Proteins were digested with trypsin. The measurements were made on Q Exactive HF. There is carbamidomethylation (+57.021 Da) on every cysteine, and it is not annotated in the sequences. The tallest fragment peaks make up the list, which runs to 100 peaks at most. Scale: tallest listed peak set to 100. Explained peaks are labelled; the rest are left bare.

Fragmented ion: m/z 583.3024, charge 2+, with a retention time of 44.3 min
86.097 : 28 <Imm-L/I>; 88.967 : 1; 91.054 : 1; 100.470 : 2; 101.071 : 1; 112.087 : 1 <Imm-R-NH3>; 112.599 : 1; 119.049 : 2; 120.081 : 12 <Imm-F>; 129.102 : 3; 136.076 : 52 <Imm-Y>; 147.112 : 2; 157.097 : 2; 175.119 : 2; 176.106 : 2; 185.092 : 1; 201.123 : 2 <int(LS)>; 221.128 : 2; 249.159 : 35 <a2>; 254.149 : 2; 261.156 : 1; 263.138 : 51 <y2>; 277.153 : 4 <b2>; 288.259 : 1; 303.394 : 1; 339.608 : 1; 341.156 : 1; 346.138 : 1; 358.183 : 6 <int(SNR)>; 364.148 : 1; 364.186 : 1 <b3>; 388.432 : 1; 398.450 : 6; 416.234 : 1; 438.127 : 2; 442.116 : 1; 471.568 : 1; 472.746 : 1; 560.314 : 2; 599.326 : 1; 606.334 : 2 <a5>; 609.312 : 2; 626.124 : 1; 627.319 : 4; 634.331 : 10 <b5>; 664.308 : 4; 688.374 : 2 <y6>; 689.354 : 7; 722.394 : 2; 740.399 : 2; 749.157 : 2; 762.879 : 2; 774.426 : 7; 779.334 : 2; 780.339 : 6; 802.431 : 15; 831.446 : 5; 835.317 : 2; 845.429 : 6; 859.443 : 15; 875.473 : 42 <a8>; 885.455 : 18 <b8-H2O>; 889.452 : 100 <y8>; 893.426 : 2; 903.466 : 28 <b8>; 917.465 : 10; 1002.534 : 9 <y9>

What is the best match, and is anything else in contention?
YLSNRPATPF
Chance of being right: 0.99